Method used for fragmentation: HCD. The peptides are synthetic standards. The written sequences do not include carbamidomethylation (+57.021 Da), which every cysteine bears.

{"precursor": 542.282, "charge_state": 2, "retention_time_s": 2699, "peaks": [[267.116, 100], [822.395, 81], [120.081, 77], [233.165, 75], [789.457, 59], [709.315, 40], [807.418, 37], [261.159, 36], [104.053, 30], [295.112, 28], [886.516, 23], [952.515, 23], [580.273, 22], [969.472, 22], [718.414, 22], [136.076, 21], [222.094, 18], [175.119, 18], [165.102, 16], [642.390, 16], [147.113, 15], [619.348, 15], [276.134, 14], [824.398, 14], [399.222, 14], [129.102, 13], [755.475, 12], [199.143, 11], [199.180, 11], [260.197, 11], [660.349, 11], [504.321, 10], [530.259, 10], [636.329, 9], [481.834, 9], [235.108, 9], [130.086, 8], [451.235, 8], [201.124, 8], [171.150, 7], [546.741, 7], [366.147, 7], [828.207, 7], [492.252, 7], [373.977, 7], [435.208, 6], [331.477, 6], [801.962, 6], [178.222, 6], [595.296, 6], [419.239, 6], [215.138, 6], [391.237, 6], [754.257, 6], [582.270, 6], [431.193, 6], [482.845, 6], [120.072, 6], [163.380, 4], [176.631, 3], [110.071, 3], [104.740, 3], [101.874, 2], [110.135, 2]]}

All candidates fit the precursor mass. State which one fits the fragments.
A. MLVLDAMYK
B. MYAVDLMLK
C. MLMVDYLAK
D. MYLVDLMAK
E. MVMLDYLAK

MYAVDLMLK, choice B. The counts of b and y ions that match are 2 for A, 10 for B, 2 for C, 4 for D and 2 for E.

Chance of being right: 99%
Fragment assignments: [(104.05, "immonium M"), (129.10, "y1-18"), (130.09, "y1-17"), (136.08, "immonium Y"), (147.11, "y1"), (260.20, "y2"), (267.12, "a2"), (295.11, "b2"), (366.15, "b3"), (391.24, "y3"), (399.22, "internal AVDL"), (504.32, "y4"), (619.35, "y5"), (718.41, "y6"), (789.46, "y7"), (952.52, "y8")]